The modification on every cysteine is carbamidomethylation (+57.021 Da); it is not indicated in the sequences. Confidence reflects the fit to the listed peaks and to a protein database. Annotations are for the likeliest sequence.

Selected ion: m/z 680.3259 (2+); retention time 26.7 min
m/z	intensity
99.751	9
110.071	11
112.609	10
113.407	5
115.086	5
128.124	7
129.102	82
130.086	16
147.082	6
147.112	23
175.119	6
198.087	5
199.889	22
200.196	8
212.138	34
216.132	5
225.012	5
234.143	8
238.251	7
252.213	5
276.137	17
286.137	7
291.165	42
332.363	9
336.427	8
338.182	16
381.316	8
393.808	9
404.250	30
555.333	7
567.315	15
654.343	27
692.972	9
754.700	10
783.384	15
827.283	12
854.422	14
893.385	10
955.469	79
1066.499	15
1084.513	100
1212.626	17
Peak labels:
147.11,y1 +K
234.14,y2 +S
291.17,y3 +G
404.25,y4 +L
567.32,y5 +Y
654.34,y6 +S
783.38,y7 +E
854.42,y8 +A
955.47,y9 +T
1084.51,y10 +E
276.14,b2 +M[+15.9949]K
129.10,y1-18
130.09,y1-17
216.13,y2-18
1066.50,y10-18
212.14,b2-64
Matches: {"M[+15.9949]KETAESYLGSK": "almost certain, 99%"}
PTMs: oxidation on M1 | Elemental formula: C57H94N14O22S | Monoisotopic mass: 1358.6388 Da | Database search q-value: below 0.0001 | Protein match: Putative heat shock protein 70 (Hsp70) (A0A3Q0KK62) | Position in protein: 151-162 | Species: Schistosoma mansoni | Observed mass: 1358.637 Da | Order not shown by the fragments: M1-K2

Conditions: Taxonomy: Schistosoma mansoni. Experimental condition: material: esophageal fragment of adult worm; time: adult, 45 days after mouse infection. The proteins were cleaved with trypsin. Data were collected on Q Exactive HF.